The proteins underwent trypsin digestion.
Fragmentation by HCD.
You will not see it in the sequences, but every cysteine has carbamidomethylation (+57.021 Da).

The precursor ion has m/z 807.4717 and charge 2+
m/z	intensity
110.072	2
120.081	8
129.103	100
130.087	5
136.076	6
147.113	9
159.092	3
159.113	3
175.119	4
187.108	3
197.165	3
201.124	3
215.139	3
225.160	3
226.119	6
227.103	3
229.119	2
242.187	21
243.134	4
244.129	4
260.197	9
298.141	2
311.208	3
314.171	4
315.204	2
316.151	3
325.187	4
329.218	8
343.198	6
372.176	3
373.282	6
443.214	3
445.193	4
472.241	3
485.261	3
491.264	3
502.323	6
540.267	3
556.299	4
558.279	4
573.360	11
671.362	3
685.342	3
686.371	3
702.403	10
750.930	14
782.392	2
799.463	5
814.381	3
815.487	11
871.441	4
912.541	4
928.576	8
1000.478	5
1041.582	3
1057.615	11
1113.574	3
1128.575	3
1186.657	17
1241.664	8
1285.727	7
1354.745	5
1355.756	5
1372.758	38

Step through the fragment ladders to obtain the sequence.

In neutral form, the 2+ precursor at m/z 807.4717 has a mass of 1612.929 Da.

y series, C-terminal residue first, counted from water plus a proton (19.018):
y1 147.113: +128.095 = K
y2 260.197: +113.084 = L/I
y3 373.282: +113.085 = L/I
y4 502.323: +129.041 = E
y5 573.360: +71.037 = A
y6 702.403: +129.043 = E
y7 815.487: +113.084 = L/I
y8 928.576: +113.089 = L/I
y9 1057.615: +129.039 = E
y10 1186.657: +129.042 = E
y11 1285.727: +99.070 = V
y12 1372.758: +87.031 = S
From the last y ion to the intact peptide (MH+): 241.18 = a gap consistent with K + L/I

b ions read from the N-terminal end; the starting point is a proton (1.007):
b2 242.187: +241.180 = a gap consistent with K + L/I
b3 329.218: +87.031 = S
b(n) 686.371: +357.153 = residues not identified by this step
b(n) 799.463: +113.092 = L/I
b(n) 912.541: +113.078 = L/I
b(n) 1041.582: +129.041 = E
b(n) 1241.664: +200.082 = a gap consistent with A + E
b(n) 1354.745: +113.081 = L/I
From: last b ion; to: whole peptide (MH+ - H2O); difference: 241.18 = a gap consistent with K + L/I

So far the sequence reads [241.180]SVEELLEAELLK, with masses in place of the unread parts. L is written for L/I.

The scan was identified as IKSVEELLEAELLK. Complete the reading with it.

241.180: IK, 241.179 by calculation
Its calculated mass is 1612.929 Da, and the precursor gives 1612.929.

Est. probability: 99%
Assignments: {"129.103": "y1-H2O", "130.087": "y1-NH3", "147.113": "y1", "159.113": "int(SV-CO)", "187.108": "int(SV)", "201.124": "int(VE-CO)", "215.139": "int(EL-CO)", "225.160": "b2-NH3", "229.119": "int(VE)", "242.187": "b2", "243.134": "int(EL)", "260.197": "y2", "298.141": "int(SVE-H2O)", "311.208": "b3-H2O", "314.171": "int(LEA)", "315.204": "int(KSV)", "316.151": "int(SVE)", "329.218": "b3", "372.176": "int(EEL)", "373.282": "y3", "443.214": "int(LEAE)", "445.193": "int(SVEE)", "485.261": "int(EELL)", "502.323": "y4", "573.360": "y5", "686.371": "b6", "702.403": "y6", "750.930": "y13^2+", "799.463": "b7", "815.487": "y7", "912.541": "b8", "928.576": "y8", "1041.582": "b9", "1057.615": "y9", "1186.657": "y10", "1241.664": "b11", "1285.727": "y11", "1354.745": "b12", "1355.756": "b12 13C", "1372.758": "y12"}